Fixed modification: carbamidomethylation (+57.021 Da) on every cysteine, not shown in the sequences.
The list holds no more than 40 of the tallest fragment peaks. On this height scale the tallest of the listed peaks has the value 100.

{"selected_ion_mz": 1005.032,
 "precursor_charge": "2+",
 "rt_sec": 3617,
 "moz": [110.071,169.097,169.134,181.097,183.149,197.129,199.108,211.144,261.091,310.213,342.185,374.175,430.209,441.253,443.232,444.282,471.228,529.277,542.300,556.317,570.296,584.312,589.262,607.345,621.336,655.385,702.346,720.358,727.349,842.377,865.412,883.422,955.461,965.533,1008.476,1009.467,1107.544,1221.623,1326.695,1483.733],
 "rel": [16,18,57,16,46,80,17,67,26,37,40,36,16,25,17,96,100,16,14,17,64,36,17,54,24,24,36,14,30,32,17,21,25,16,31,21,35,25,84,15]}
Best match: VPIMELPTYTGSIYPTVK
How sure: very likely, 90%
Monoisotopic mass: 2008.0591 Da
Intensity explained: 54%
From protein: A-type potassium channel modulatory protein DPP6 (DPP6, P42658)
Protein positions: 323-340
Species: Homo sapiens
Measured neutral mass: 2008.049 Da
Stretches of unproven order: V1-P2, P7-Y9, T10-I13, P15-K18
Ions assigned:
169.134 a2
197.129 b2
310.213 b3
342.185 int(PIM)
374.175 int(IME)
441.253 b4
444.282 y4
471.228 int(PIME)
542.300 a5
570.296 b5
584.312 int(PIMEL)
607.345 y5
965.533 y9
1326.695 y12

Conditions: Species of origin: Homo sapiens. Sample conditions: clinical group: histologically normal; time: adult; material: retina; extract: SDS-PAGE gel protein fractionation; method: gel fractionation, LTQ Orbitrap Velos; fraction: 07. The peptides result from digestion with trypsin. Fragmentation mode: HCD.